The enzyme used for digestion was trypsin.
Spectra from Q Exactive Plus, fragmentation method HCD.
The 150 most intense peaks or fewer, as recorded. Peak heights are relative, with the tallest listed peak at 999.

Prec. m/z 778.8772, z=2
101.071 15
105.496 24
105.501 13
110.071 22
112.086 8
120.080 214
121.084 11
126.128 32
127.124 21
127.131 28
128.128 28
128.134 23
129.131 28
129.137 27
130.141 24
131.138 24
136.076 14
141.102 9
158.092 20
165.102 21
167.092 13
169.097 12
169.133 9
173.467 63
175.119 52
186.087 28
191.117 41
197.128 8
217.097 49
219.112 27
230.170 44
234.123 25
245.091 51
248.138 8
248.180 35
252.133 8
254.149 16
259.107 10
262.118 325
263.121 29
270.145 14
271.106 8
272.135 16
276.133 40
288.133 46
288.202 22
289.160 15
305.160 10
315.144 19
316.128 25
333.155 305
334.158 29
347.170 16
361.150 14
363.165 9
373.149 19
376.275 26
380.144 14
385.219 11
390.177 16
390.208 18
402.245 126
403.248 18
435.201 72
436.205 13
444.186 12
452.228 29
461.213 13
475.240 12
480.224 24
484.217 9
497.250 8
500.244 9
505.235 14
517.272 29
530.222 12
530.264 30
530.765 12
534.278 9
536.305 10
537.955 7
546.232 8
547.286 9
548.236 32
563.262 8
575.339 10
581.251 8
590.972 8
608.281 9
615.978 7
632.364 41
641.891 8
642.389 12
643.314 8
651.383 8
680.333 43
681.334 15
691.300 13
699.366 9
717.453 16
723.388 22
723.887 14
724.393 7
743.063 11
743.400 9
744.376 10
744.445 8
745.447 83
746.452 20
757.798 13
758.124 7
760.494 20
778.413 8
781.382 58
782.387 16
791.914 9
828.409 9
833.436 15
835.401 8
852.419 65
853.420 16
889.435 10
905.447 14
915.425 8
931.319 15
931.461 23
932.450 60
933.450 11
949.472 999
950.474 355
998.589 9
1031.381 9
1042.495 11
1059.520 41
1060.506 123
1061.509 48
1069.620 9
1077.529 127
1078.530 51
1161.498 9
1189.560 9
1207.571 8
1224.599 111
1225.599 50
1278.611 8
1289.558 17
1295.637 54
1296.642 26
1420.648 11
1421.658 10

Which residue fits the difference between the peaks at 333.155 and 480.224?
Observed 147.069, residue mass 147.068, matched to phenylalanine (F).

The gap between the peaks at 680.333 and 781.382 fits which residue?
Subtraction gives 101.049, which matches the residue mass of threonine (T) (101.048).

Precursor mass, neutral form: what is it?
Applying (m/z − 1.00728) × 2 yields 1555.740 Da.

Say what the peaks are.
- y1 +R, 175.119
- y2 +N, 289.160
- y3 +L, 402.245
- y4 +D, 517.272
- y5 +Y, 680.333
- y6 +T, 781.382
- y7 +A, 852.419
- y8 +P, 949.472
- y8^2+, 475.240
- y9 +Q, 1077.529
- y10 +F, 1224.599
- y11 +A, 1295.637
- b2 +FN, 262.118
- b3 +A, 333.155
- b4 +F, 480.224
- b5 +Q, 608.281
- y1-NH3, 158.092
- y2-NH3, 272.135
- y3-NH3, 385.219
- y4-NH3, 500.244
- y8-H2O, 931.461
- y8-NH3, 932.450
- y9-H2O, 1059.520
- y9-NH3, 1060.506
- y9-H2O^2+, 530.264
- y10-NH3, 1207.571
- y11-NH3, 1278.611
- b2-NH3, 245.091
- b3-H2O, 315.144
- b3-NH3, 316.128
- a2, 234.123
- a3, 305.160
- a4, 452.228
- int(PA-CO), 141.102
- int(PA), 169.097
- int(NA), 186.087
- int(AF-CO), 191.117
- int(AF), 219.112
- int(FQ-CO), 248.138
- int(PAT-H2O), 252.133
- int(PAT), 270.145
- int(FQ), 276.133
- int(AFQ), 347.170
- int(TYD), 380.144
- int(NAFQ), 461.213
- int(PATYD), 548.236
- immonium Q, 101.071
- immonium R-NH3, 112.086
- immonium F, 120.080
- immonium Y, 136.076
- reporter, 126.128
- reporter, 127.124
- reporter, 127.131
- reporter, 128.128
- reporter, 128.134
- reporter, 129.131
- reporter, 129.137
- reporter, 130.141
- reporter, 131.138
- immonium F iso1, 121.084
- b2 iso1, 263.121
- b3 iso1, 334.158
- y3 iso1, 403.248
- y9-H2O^2+ iso1, 530.765
- y5 iso1, 681.334
- y6 iso1, 782.387
- y7 iso1, 853.420
- y8-NH3 iso1, 933.450
- y8 iso1, 950.474
- y9-NH3 iso1, 1061.509
- y9 iso1, 1078.530
- y10 iso1, 1225.599
- y11 iso1, 1296.642

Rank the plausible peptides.
FNAFQPATYDLNR 99%

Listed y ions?
y1, y2, y3, y4, y5, y6, y7, y8, y9, y10 and y11.

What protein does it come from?
ATP synthase subunit d, mitochondrial (CTHT_0014470, G0S1Q8, Chaetomium thermophilum), residues 75 to 87.